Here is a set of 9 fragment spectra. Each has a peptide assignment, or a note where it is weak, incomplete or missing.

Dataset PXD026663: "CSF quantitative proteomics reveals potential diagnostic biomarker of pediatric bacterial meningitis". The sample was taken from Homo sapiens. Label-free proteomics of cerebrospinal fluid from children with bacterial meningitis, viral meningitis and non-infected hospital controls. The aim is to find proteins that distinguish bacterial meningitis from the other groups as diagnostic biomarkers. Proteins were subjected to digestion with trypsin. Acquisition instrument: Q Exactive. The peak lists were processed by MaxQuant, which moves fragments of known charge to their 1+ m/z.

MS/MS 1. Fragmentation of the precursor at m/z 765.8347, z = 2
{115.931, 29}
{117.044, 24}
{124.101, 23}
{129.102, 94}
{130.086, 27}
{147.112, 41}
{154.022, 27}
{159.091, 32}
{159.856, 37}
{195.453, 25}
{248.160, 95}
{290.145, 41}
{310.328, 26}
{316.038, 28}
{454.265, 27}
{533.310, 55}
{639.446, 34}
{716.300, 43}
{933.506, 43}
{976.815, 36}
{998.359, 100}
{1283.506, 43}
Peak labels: none made
Proposed peptides: none found

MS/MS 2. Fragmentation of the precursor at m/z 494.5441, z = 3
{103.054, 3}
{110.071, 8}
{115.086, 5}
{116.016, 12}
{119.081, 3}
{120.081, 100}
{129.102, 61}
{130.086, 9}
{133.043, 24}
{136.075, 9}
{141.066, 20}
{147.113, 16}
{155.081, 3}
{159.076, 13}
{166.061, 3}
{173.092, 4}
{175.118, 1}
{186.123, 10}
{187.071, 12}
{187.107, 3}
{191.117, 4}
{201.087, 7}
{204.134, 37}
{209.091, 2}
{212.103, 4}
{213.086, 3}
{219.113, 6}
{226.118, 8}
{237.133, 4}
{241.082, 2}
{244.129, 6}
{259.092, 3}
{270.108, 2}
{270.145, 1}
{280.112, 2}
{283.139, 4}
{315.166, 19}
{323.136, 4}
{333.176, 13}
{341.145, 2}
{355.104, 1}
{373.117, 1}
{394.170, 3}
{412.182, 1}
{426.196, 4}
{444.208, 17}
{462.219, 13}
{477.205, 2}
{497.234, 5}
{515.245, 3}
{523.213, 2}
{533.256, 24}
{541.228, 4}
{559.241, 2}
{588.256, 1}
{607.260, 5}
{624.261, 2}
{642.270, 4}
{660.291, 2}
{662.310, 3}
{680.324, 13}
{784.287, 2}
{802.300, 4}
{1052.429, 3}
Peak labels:
* 120.081 = F immonium
* 129.102 = y1-H2O
* 130.086 = y1-NH3
* 133.043 = C(cam) immonium
* 147.113 = y1
* 159.076 = a2
* 173.092 = int. AE-CO
* 186.123 = y2-H2O
* 187.071 = b2
* 187.107 = y2-NH3
* 191.117 = int. FA-CO
* 201.087 = int. AE
* 204.134 = y2
* 219.113 = int. FA
* 226.118 = int. D[-18.0106]K
* 241.082 = int. EE-H2O
* 259.092 = int. EE
* 315.166 = y3-H2O
* 333.176 = y3
* 341.145 = int. DD[-18.0106]K
* 394.170 = b4-H2O
* 412.182 = b4
* 444.208 = y4-H2O
* 462.219 = y4
* 515.245 = y5-H2O
* 523.213 = b5-H2O
* 533.256 = y5
* 541.228 = b5
* 624.261 = b6-H2O
* 642.270 = b6
* 662.310 = y6-H2O
* 680.324 = y6
* 784.287 = b7-H2O
* 802.300 = b7
* 1052.429 = y9-H2O
Proposed peptides:
#1 ADD[-18.0106]KETC[+57.0215]FAEEGK (confidence 75%)
#2 ADDKE[-18.0106]TC[+57.0215]FAEEGK (confidence 5%)
Positional isomers that this scan does not fully resolve.

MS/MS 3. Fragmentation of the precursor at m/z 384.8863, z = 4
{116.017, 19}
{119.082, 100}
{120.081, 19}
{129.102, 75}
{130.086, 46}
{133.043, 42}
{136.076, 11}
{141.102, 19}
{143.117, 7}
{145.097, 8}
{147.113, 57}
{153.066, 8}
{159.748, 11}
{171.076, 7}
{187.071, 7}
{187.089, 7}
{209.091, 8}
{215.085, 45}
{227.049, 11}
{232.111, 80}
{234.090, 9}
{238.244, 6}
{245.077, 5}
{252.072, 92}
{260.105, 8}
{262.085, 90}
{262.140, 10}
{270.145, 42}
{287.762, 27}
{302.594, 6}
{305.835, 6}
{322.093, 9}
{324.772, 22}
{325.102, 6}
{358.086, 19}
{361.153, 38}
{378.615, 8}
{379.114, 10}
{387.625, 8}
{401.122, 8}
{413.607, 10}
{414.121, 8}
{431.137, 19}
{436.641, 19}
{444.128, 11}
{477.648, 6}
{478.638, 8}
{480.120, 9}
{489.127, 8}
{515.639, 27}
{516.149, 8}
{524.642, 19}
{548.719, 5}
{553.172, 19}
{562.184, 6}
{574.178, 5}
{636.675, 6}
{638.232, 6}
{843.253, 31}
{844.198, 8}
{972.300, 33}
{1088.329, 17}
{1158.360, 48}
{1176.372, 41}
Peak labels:
* 129.102 = y1-H2O
* 130.086 = y1-NH3
* 133.043 = C(cam) immonium
* 147.113 = y1
* 234.090 = a2
* 262.085 = b2
* 262.140 = y2
* 361.153 = b3
* 378.615 = y6-H2O++
* 379.114 = y6-NH3++
* 387.625 = y6++
* 431.137 = y7++
* 553.172 = y9++
* 638.232 = y11++
* 843.253 = y7-H2O
* 972.300 = y8-H2O
* 1088.329 = y9-NH3
* 1158.360 = y10-H2O
* 1176.372 = y10
Proposed peptides:
#1 TC[+57.0215]VADESAENC[+57.0215]DK + a calcium ion in place of two protons (+37.947 Da) (site open) (confidence 90%)

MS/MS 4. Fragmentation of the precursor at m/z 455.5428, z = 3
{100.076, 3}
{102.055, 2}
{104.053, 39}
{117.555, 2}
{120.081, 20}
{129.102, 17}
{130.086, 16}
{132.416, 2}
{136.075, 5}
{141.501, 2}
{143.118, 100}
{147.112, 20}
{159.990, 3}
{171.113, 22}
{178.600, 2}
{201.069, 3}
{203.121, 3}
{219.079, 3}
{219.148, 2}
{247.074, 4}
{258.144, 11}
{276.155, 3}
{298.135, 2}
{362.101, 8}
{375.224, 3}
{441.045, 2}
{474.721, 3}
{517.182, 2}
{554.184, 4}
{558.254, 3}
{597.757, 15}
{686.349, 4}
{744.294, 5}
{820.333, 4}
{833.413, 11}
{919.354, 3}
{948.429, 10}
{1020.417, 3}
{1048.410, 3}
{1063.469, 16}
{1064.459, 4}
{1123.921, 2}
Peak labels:
* 104.053 = M immonium
* 120.081 = F immonium
* 129.102 = y1-H2O
* 130.086 = y1-NH3
* 143.118 = a2
* 147.112 = y1
* 171.113 = b2
* 219.079 = int. MD-CO
* 247.074 = int. MD
* 298.135 = y2
* 362.101 = int. MDD
* 474.721 = y8++
* 597.757 = y10++
* 686.349 = y6
* 833.413 = y7
* 948.429 = y8
* 1063.469 = y9
Proposed peptides:
#1 AVMDDFAAFVEK + a sodium ion in place of a proton (+21.982 Da) (site open) (confidence 90%)

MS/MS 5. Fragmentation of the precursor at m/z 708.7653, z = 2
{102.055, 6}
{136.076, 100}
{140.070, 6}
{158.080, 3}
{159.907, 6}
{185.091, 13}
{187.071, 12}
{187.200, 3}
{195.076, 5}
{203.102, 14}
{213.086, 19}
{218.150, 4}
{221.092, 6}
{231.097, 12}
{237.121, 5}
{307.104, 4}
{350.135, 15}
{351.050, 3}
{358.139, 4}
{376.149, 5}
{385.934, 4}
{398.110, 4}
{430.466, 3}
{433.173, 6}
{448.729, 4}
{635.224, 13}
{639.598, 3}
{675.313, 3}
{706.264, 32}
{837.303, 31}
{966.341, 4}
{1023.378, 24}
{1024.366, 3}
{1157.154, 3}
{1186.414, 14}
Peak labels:
* 102.055 = a1
* 136.076 = Y immonium
* 187.071 = int. GE
* 203.102 = a2
* 213.086 = b2-H2O
* 218.150 = y2
* 221.092 = int. YG
* 231.097 = b2
* 350.135 = int. YGE
* 376.149 = b3-H2O
* 433.173 = b4-H2O
* 635.224 = y5
* 706.264 = y6
* 837.303 = y7
* 966.341 = y8
* 1023.378 = y9
* 1186.414 = y10
Proposed peptides:
#1 ETYGEMAD[-18.0106]C[+57.0215]C[+57.0215]AK (confidence 90%)
Bond coverage: 7 of 11
Order not fixed by the main ion series: E1-T2, D8-C10, A11-K12

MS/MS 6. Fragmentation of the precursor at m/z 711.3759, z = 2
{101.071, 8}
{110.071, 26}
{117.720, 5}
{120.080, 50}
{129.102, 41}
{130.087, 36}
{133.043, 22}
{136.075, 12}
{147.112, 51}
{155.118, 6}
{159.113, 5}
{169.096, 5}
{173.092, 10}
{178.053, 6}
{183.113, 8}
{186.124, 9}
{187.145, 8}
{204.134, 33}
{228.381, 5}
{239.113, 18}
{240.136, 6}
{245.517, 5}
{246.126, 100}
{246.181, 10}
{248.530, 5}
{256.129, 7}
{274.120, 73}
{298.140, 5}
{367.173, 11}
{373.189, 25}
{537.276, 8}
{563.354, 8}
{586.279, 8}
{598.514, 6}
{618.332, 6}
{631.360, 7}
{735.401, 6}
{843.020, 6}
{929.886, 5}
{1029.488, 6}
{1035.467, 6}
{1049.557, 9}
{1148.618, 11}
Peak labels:
* 120.080 = F immonium
* 129.102 = y1-H2O
* 130.087 = y1-NH3
* 133.043 = a1
* 147.112 = y1
* 246.126 = a2
* 246.181 = y2
* 274.120 = b2
* 373.189 = b3
* 563.354 = y5
* 631.360 = y11++
* 735.401 = y7
* 1049.557 = y9
* 1148.618 = y10
Proposed peptides:
#1 C[+57.0215]LVEK[+57.0215]GDVAFVK (confidence 35%)
#2 C[+57.0215]LVE[+57.0215]KGDVAFVK (confidence 30%)
#3 C[+57.0215]LVEKGD[+57.0215]VAFVK (confidence 10%)
Positional isomers that this scan does not fully resolve.

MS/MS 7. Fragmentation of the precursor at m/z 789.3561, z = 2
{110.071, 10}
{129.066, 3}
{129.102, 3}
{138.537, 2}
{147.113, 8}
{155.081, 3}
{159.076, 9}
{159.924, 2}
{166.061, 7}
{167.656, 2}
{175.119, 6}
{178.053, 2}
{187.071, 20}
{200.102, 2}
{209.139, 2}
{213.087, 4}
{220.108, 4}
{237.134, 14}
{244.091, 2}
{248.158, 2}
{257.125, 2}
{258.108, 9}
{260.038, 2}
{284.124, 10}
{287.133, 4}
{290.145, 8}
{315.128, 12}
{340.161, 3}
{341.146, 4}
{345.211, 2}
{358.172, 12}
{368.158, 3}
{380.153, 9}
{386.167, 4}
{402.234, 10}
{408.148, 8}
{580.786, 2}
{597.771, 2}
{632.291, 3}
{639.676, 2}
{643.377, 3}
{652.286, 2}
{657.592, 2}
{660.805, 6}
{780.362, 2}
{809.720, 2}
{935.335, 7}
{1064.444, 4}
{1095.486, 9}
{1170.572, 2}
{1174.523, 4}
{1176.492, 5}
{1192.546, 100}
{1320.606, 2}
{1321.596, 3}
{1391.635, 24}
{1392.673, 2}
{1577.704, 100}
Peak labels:
* 129.066 = int. AG
* 129.102 = y1-H2O
* 147.113 = y1
* 155.081 = int. PG
* 159.076 = a2
* 187.071 = b2
* 200.102 = int. AGA
* 248.158 = y2
* 258.108 = b3
* 287.133 = a4
* 315.128 = b4
* 345.211 = y3
* 358.172 = a5
* 368.158 = b5-H2O
* 386.167 = b5
* 402.234 = y4
* 632.291 = y12++
* 643.377 = y6
* 652.286 = y13-NH3++
* 660.805 = y13++
* 935.335 = b10
* 1095.486 = y10
* 1174.523 = y11-H2O
* 1176.492 = b12
* 1192.546 = y11
* 1320.606 = y13
* 1391.635 = y14
* 1577.704 = precursor
Proposed peptides:
#1 GEAGAPGEEDIQGPTK, carrying a sodium ion in place of a proton (+21.982 Da) at an undetermined site (confidence 90%)

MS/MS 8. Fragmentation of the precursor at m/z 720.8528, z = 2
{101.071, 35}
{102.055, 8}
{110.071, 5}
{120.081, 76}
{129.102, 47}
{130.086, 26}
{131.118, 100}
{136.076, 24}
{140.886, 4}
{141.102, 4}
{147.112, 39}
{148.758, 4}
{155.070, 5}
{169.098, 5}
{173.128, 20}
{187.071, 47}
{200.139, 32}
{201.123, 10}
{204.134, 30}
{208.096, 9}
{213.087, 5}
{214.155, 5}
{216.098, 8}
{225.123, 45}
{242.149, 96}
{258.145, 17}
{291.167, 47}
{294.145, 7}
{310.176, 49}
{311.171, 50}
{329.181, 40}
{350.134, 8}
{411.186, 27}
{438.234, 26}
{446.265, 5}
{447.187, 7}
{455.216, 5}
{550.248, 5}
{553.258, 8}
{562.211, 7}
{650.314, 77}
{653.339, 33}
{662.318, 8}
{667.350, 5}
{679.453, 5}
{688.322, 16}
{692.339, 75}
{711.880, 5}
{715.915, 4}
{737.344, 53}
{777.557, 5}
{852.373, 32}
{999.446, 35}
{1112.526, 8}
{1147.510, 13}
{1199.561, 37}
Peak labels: none made
Proposed peptides: unidentified

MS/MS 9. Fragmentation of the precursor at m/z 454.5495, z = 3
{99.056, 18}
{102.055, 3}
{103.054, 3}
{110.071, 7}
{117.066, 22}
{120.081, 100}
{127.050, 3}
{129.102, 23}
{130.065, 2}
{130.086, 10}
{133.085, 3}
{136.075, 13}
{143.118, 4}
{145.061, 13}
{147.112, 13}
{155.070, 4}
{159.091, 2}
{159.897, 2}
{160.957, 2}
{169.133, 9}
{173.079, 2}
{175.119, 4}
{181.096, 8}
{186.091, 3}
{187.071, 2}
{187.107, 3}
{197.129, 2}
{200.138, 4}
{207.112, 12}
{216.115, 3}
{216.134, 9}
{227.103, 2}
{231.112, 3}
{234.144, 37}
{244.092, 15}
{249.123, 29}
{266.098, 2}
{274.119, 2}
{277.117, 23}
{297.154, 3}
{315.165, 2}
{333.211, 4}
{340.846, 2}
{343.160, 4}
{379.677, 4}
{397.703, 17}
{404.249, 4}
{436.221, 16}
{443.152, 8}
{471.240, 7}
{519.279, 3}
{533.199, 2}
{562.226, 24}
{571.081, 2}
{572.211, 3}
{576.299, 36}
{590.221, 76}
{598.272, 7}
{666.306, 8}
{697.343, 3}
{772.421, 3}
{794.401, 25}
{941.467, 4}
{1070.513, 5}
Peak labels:
* 102.055 = E immonium
* 117.066 = a2
* 120.081 = F immonium
* 127.050 = b2-H2O
* 129.102 = y1-H2O
* 130.086 = y1-NH3
* 145.061 = b2
* 147.112 = y1
* 169.133 = int. PV-CO
* 187.107 = int. VS
* 197.129 = int. PV
* 216.134 = y2-H2O
* 234.144 = y2
* 249.123 = int. FE-CO
* 274.119 = b3-H2O
* 277.117 = int. FE
* 333.211 = y3
* 397.703 = y8++
* 404.249 = y4
* 471.240 = y9++
* 598.272 = y6
* 697.343 = y7
* 794.401 = y8
* 941.467 = y9
* 1070.513 = y10
Proposed peptides:
#1 GSFEFPVGDAVSK, carrying a sodium ion in place of a proton (+21.982 Da) at an undetermined site (confidence 90%)